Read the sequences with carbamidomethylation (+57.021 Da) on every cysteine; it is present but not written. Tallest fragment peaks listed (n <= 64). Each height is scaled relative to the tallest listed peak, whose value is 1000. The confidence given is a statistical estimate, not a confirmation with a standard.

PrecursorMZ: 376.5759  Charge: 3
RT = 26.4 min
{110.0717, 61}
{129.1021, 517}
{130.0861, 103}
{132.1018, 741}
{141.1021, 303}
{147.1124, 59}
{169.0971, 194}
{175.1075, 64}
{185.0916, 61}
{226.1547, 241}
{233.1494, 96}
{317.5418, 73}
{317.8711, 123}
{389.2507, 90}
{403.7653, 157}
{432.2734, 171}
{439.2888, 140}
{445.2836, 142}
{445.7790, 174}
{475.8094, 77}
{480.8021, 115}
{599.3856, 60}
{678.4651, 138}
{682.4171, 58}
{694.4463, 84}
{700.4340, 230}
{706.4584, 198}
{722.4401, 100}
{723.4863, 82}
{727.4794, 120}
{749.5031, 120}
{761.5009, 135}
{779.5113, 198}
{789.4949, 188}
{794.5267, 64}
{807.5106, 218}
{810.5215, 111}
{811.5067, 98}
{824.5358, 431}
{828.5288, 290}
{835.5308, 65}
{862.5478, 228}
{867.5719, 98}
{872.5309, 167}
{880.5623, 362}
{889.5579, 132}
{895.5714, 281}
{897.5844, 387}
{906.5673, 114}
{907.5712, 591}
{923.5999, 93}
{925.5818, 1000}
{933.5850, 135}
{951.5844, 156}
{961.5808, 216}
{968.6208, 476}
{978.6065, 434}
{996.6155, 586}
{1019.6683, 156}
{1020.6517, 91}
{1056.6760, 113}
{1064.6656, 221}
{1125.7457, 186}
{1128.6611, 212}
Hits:
  APKKKIQTTL - highly likely, 95%
Mods: none
Calculated monoisotopic mass: 1126.7074 Da
Share of listed intensity explained: 28%
Protein match: Protein MCM10 homolog (MCM10, Q7L590)
Position in protein: 478-487
Protein's organism: Homo sapiens
Neutral mass: 1126.706 Da
Fragment matches:
{110.0717, 61} "?"
{129.1021, 517} "?"
{130.0861, 103} "?"
{132.1018, 741} "y1"
{141.1021, 303} "a2"
{147.1124, 59} "?"
{169.0971, 194} "b2"
{175.1075, 64} "?"
{185.0916, 61} "?"
{226.1547, 241} "?"
{233.1494, 96} "y2"
{317.5418, 73} "?"
{317.8711, 123} "?"
{389.2507, 90} "b7-NH3^2"
{403.7653, 157} "?"
{432.2734, 171} "?"
{439.2888, 140} "b8-H2O^2"
{445.2836, 142} "?"
{445.7790, 174} "?"
{475.8094, 77} "?"
{480.8021, 115} "?"
{599.3856, 60} "?"
{678.4651, 138} "?"
{682.4171, 58} "?"
{694.4463, 84} "?"
{700.4340, 230} "?"
{706.4584, 198} "?"
{722.4401, 100} "?"
{723.4863, 82} "int. PKKKIQ"
{727.4794, 120} "?"
{749.5031, 120} "?"
{761.5009, 135} "?"
{779.5113, 198} "?"
{789.4949, 188} "?"
{794.5267, 64} "b7"
{807.5106, 218} "?"
{810.5215, 111} "?"
{811.5067, 98} "?"
{824.5358, 431} "?"
{828.5288, 290} "?"
{835.5308, 65} "?"
{862.5478, 228} "?"
{867.5719, 98} "a8"
{872.5309, 167} "?"
{880.5623, 362} "?"
{889.5579, 132} "?"
{895.5714, 281} "b8"
{897.5844, 387} "?"
{906.5673, 114} "?"
{907.5712, 591} "?"
{923.5999, 93} "?"
{925.5818, 1000} "?"
{933.5850, 135} "?"
{951.5844, 156} "?"
{961.5808, 216} "?"
{968.6208, 476} "a9"
{978.6065, 434} "b9-H2O"
{996.6155, 586} "b9"
{1019.6683, 156} "?"
{1020.6517, 91} "?"
{1056.6760, 113} "y9"
{1064.6656, 221} "?"
{1125.7457, 186} "?"
{1128.6611, 212} "?"

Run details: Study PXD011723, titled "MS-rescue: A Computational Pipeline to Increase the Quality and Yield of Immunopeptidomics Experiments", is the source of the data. Biological source: Homo sapiens. No protease was added before measurement. Spectra from Orbitrap Fusion Lumos.